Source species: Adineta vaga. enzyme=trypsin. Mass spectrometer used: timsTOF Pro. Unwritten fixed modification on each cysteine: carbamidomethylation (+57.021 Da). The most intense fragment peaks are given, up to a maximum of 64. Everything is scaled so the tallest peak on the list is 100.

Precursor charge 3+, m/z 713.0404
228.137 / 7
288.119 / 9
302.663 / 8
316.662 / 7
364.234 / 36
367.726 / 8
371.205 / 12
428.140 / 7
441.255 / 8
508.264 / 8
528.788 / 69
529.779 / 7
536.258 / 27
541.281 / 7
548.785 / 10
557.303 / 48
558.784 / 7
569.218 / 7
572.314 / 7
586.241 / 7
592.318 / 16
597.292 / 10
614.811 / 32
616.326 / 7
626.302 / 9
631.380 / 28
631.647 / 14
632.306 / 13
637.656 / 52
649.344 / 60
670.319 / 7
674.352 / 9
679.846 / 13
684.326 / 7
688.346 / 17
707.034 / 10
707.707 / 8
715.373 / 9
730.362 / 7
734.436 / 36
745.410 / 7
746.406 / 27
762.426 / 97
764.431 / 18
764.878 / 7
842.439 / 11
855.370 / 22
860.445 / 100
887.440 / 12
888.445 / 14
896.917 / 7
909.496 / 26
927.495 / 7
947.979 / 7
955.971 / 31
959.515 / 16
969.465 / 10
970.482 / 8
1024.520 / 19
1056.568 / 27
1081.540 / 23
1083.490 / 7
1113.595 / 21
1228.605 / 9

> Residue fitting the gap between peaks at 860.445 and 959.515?
Gap 99.070: valine (V), residue mass 99.068.

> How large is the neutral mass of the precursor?
2136.099 Da. Working: subtract the proton mass 1.00728 from the m/z, then multiply by 3.

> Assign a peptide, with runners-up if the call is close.
1. IIHGGNGLFDGPVNDENLKK: near certain, 99%

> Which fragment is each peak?
316.662 b7-NH3^2, 364.234 b3, 528.788 y9^2, 541.281 b11^2, 548.785 y10-NH3^2, 557.303 y10^2, 592.318 b6, 614.811 y11^2, 631.380 y5, 649.344 b7, 688.346 y12^2, 707.034 p-H2O^3, 734.436 a8, 746.406 y6, 762.426 b8, 764.878 y14-NH3^2, 842.439 y7-H2O, 860.445 y7, 887.440 y17^2, 909.496 b9, 955.971 y18^2, 959.515 y8, 1024.520 b10, 1056.568 y9, 1081.540 b11, 1113.595 y10, 1228.605 y11

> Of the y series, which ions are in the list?
y5, y6, y7, y8, y9, y10, y11, y12, y17 and y18.

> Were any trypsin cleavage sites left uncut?
1, C-terminal to K19.